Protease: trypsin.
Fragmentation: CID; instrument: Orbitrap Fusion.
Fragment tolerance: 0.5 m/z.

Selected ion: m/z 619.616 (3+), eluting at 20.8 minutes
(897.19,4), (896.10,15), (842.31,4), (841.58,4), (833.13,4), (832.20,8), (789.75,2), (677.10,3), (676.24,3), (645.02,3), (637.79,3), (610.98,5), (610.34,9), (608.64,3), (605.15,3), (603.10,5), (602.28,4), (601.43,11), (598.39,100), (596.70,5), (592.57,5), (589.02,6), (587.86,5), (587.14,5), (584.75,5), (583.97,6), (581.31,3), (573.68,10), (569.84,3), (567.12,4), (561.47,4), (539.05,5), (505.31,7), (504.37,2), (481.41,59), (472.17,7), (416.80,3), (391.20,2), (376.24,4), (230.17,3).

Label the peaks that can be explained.
y7^2+: 416.80
y8^2+: 481.41
y10^2+: 603.10
y6: 676.24
y7: 832.20
y7 isotope: 833.13
b5: 896.10
b5 isotope: 897.19

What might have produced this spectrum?
(tmt)-C(cam)DM(ox)EDERVVSSER - 99%

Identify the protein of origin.
Ras-related protein Rab-3A (RAB3A, P20336), residues 137 to 149.

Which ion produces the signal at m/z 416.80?
Ion y7^2+ is the peak at m/z 416.80: the last 7 residues (RVVSSER), charge 2+.

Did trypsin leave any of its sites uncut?
The missed-cleavage count is 1, with no cut after R7.

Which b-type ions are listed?
b5.